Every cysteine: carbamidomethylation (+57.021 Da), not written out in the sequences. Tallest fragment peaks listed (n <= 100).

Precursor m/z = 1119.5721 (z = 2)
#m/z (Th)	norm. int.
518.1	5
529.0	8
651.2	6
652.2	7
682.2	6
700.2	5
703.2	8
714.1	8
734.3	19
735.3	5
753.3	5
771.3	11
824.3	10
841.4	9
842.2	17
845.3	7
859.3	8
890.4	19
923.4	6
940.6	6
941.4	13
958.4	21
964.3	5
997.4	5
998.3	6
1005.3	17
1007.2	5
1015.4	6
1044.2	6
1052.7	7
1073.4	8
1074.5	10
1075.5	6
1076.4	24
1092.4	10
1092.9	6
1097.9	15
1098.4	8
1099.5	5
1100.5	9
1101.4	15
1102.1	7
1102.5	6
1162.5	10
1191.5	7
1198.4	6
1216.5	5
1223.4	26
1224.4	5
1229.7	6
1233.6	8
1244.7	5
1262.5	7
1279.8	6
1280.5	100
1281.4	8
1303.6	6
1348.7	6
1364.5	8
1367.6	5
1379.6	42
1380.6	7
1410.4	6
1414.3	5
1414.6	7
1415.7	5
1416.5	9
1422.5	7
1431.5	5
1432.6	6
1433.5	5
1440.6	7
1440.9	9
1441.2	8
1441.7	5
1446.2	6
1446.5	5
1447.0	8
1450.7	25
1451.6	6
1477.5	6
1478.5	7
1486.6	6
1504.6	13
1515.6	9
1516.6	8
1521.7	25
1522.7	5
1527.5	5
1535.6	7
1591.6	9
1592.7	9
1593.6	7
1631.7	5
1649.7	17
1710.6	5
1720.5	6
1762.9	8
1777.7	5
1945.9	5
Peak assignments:
  518.1 y5
  734.3 y7 +SE
  890.4 y9 +GV
  1005.3 y10 +D
  1076.4 y11 +A
  1223.4 y12 +F
  1280.5 y13 +G
  1379.6 y14 +V
  1450.7 y15 +A
  1521.7 y16 +A
  1592.7 y17 +A
  1649.7 y18 +G
  1762.9 y19 +L
  859.3 b9
  958.4 b10 +V
  1015.4 b11 +G
  1162.5 b12 +F
  1233.6 b13 +A
  1348.7 b14 +D
  1504.6 b16 +GV
  1591.6 b17 +S
  1777.7 b19 +EG
  1262.5 y13-18
  1432.6 y15-18
  1631.7 y18-18
  700.2 b7-17
  771.3 b8-17
  841.4 b9-18
  842.2 b9-17
  941.4 b10-17
  997.4 b11-18
  1216.5 b13-17
  1486.6 b16-18
  1945.9 b21-18
  735.3 y7 isotope
  1224.4 y12 isotope
  1281.4 y13 isotope
  1380.6 y14 isotope
  1451.6 y15 isotope
  1522.7 y16 isotope
  1593.6 y17 isotope
Best candidate: TFLNLGAAAVGFADGVSEGSVQK - 0.99
Mods: none | Error: -1.4 ppm | Explained intensity: 58% | Bonds covered: 15 of 22 | Precursor neutral mass: 2237.130 Da | Order not fixed by the main ion series: T1-N4, G15-V16, S20-K23

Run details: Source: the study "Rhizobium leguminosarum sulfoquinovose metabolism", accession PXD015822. Sample from Rhizobium cf. leguminosarum. Sample details: material: whole cell lysate; treatment: sulfoquinovose. The enzyme used for digestion was trypsin. Fragment spectra were generated by CID and measured on LTQ Orbitrap Elite. Expect fragment mass errors of up to 0.5 m/z.